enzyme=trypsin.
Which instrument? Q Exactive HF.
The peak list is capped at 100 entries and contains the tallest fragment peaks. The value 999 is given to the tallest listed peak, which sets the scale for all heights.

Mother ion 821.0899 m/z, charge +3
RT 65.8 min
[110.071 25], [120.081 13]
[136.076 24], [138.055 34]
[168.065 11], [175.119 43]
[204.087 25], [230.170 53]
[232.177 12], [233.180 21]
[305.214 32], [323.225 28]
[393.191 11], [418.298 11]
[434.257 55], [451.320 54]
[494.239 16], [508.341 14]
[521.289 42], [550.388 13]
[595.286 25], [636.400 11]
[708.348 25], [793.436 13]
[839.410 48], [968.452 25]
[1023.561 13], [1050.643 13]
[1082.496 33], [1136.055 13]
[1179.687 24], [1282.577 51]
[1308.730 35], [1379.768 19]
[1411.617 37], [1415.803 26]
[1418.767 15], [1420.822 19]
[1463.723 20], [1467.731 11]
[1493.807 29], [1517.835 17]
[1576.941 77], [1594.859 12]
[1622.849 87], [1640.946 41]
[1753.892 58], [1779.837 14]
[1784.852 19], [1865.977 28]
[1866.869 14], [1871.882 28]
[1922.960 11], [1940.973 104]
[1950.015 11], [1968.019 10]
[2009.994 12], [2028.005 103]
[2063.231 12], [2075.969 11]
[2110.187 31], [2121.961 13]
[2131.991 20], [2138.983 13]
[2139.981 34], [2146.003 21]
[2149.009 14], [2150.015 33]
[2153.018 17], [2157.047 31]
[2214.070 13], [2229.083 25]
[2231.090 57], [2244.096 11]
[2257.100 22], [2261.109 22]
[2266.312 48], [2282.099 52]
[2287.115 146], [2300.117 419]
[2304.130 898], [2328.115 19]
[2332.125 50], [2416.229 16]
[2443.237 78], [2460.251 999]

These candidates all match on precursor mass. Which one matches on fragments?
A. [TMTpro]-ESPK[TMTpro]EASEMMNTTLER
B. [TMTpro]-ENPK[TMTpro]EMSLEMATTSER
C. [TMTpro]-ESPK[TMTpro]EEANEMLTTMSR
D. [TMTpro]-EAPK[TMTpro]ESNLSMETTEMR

The answer is C. The matched b and y ions number 10 for A, 4 for B, 21 for C and 4 for D.

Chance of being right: 0.99
Peak annotations:
  1940.973 y14
  2028.005 y15
  1622.849 b9
  1753.892 b10
  434.257 b1
  1282.577 y11
  839.410 y7
  175.119 y1
  521.289 b2
  1411.617 y12
  1308.730 b6
  1082.496 y9
  305.214 cleaved tag
  1493.807 b8
  595.286 y5
  968.452 y8
  1179.687 b5
  1379.768 b7
  494.239 y4
  1050.643 b4
  1594.859 a9
  2009.994 y15-H2O
  1950.015 b12-H2O
  1922.960 y14-H2O
  393.191 y3
  1968.019 b12